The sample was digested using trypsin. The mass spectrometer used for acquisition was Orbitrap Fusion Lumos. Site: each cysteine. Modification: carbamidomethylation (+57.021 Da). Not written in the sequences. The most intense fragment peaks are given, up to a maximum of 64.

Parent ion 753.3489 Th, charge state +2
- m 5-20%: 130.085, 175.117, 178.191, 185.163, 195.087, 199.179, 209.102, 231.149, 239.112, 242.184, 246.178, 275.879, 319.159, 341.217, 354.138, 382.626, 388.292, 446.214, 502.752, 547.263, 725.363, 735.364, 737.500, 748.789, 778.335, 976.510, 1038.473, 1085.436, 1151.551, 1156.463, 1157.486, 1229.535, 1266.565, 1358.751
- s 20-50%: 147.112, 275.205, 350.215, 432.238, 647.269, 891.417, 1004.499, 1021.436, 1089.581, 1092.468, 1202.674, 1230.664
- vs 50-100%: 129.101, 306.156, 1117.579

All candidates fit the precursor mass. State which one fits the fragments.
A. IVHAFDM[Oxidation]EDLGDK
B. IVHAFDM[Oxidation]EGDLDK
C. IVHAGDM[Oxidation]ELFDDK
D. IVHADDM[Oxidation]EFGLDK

Selected: A, IVHAFDM[Oxidation]EDLGDK. Matching b and y ions: 8 for A, 6 for B, 5 for C and 6 for D.

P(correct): 0.99
Peak labels: 129.101 y(1)-H2O+ | 130.085 y(1)-NH3+ | 147.112 y(1)+ | 185.163 a(2)+ | 319.159 y(3)+ | 350.215 b(3)+ | 432.238 y(4)+ | 547.263 y(5)+ | 647.269 y(11)++ | 1021.436 y(9)-CH4SO+ | 1085.436 y(9)+ | 1092.468 y(10)-CH4SO+ | 1156.463 y(10)+ | 1229.535 y(11)-CH4SO+